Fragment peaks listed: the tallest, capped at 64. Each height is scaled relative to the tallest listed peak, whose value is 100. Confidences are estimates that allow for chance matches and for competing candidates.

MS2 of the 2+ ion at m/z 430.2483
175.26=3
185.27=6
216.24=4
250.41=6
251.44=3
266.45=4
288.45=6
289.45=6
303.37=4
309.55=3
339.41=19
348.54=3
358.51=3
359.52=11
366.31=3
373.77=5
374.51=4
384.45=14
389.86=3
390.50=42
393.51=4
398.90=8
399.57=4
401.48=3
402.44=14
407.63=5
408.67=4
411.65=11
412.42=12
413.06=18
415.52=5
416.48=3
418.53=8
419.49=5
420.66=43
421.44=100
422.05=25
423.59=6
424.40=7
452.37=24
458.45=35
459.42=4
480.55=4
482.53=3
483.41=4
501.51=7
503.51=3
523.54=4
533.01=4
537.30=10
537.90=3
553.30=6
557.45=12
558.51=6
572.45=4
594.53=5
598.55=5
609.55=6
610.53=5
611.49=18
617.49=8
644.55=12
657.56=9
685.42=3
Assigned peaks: 175.26 = y1 +R; 185.27 = b2 +AL; 685.42 = b6; 421.44 = p-H2O^2+; 422.05 = p-NH3^2+
Peptide: ALC(cam)RALR
Certainty: 55%
Alternative assignments: none close

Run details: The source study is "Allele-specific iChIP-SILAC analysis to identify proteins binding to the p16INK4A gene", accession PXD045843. Biological source: Homo sapiens. Experimental condition: strain: HCT116; material: cells; treatment: anti-FLAG immunoprecipitation (iChIP of p16INK4A locus). Cleavage enzyme: trypsin. MS2 spectra: CID, acquired on LTQ Orbitrap Velos. The fragment scans are low resolution (about ±0.5 m/z).